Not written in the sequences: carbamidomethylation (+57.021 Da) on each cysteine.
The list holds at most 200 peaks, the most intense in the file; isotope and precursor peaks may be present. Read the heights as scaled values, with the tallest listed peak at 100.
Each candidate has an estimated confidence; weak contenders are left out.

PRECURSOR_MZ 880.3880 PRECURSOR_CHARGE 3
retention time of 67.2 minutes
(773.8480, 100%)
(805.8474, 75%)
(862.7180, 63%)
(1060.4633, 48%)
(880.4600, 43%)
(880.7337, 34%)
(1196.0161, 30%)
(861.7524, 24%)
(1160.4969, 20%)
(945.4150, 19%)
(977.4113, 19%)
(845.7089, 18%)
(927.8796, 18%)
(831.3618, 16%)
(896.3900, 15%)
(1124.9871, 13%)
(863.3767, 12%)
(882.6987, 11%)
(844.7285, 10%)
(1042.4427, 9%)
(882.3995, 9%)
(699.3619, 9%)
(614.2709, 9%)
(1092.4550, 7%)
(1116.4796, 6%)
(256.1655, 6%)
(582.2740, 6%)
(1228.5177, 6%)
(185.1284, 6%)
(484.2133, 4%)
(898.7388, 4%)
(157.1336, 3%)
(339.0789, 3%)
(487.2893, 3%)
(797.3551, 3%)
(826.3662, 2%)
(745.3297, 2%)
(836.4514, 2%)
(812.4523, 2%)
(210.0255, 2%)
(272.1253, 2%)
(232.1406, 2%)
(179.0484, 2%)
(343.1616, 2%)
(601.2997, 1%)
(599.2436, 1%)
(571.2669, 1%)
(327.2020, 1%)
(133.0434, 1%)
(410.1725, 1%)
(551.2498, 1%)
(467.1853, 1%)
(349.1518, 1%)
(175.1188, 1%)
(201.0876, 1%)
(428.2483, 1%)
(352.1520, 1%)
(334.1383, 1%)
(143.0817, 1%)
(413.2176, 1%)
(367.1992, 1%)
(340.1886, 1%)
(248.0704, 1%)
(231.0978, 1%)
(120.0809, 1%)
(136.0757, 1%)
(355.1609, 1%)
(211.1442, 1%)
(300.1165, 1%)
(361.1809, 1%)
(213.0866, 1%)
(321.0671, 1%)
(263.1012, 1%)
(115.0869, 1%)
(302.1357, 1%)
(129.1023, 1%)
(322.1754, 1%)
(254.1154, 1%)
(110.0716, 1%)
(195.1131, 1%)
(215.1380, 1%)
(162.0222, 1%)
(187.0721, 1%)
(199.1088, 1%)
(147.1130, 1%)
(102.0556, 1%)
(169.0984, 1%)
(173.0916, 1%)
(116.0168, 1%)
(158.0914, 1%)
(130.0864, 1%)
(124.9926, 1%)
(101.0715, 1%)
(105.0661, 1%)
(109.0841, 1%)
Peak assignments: 102.0556 [immonium E], 120.0809 [immonium F], 157.1336 [a2], 158.0914 [y1-NH3], 175.1188 [y1], 185.1284 [b2], 232.1406 [y2], 254.1154 [int. AAE-H2O], 256.1655 [b3], 272.1253 [int. AAE], 302.1357 [int. AET], 327.2020 [b4], 361.1809 [y3], 582.2740 [y10-CH4SO²⁺], 601.2997 [y5-NH3], 614.2709 [y10²⁺], 773.8480 [y14-CH4SO²⁺], 805.8474 [y14²⁺], 927.8796 [y16²⁺], 945.4150 [y17-CH4SO²⁺], 977.4113 [y17²⁺], 1060.4633 [y19-CH4SO²⁺], 1092.4550 [y19²⁺]
Best match: ALAAETEVEDGPNDEGEM[+15.9949]FTREGR
Certainty: 0.90
Mods: oxidation on M18; Theoretical neutral mass: 2638.1453 Da; Error: -1.2 ppm; Cleavages seen: 11 of 23; Protein match: Cytochrome c1 (cyc1, Q9FQ96); Position in protein: 136-159; Observed mass: 2638.142 Da; Stretches of unproven order: A1-L2, T6-E7, E9-D10, G11-D14, E15-R21

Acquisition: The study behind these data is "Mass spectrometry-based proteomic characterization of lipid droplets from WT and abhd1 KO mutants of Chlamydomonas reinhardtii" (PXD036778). Organism(s): Chlamydomonas reinhardtii. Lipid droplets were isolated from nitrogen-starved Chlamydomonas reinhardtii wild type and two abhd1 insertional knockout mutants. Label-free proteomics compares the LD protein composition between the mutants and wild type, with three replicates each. Experimental condition: material: isolated lipid droplets; treatment: nitrogen starvation; genotype: abhd1-1 knockout. Proteins were proteolysed with trypsin. These spectra were measured on Q Exactive HF.